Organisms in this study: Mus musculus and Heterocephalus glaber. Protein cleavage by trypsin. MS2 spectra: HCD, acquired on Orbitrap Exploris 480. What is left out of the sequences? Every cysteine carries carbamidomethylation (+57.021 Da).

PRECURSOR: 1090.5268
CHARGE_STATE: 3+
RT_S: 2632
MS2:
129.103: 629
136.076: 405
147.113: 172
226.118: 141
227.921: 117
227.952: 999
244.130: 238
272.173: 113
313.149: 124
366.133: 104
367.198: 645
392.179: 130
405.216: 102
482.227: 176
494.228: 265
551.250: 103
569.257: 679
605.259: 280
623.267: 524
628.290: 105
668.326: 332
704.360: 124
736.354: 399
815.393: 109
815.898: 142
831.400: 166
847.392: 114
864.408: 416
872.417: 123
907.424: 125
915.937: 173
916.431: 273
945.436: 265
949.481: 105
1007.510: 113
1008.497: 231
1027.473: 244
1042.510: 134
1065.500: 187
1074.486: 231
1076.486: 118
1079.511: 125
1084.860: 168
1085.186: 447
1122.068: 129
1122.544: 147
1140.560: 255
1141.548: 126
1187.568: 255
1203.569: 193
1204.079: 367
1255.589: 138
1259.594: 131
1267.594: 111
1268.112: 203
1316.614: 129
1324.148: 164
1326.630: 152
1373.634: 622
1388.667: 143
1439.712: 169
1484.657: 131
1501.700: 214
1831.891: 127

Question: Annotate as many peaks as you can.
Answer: 129.103 [y1-H2O], 136.076 [immonium Y], 147.113 [y1], 244.130 [int(DK)], 366.133 [b3], 367.198 [y3], 405.216 [int(LQY)], 482.227 [y4], 494.228 [b4], 551.250 [y5-H2O], 569.257 [y5], 605.259 [b5-H2O], 623.267 [b5], 628.290 [b10++], 668.326 [y6], 736.354 [b6], 815.393 [y14++], 815.898 [y14++ M+1], 831.400 [y7], 847.392 [b7-NH3], 864.408 [b7], 872.417 [y15++], 907.424 [y16-NH3++], 915.937 [y16++], 916.431 [y16++ M+1], 945.436 [y8], 1027.473 [b8], 1065.500 [y19++], 1074.486 [y9], 1084.860 [precursor-NH3+++], 1085.186 [precursor-NH3+++ M+1], 1122.544 [b9-H2O], 1140.560 [b9], 1187.568 [y10], 1203.569 [y21++], 1204.079 [y21++ M+1], 1255.589 [b10], 1267.594 [y22++], 1316.614 [y11], 1324.148 [y23++], 1326.630 [b11], 1373.634 [y12], 1388.667 [y24++], 1439.712 [b12], 1484.657 [y13-NH3], 1501.700 [y13]

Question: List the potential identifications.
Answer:
1. YSDKELQYIDAISNKQGELENYVSDGYK (99%)

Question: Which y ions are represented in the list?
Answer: y1, y3, y4, y5, y6, y7, y8, y9, y10, y11, y12, y13, y14, y15, y16, y19, y21, y22, y23 and y24.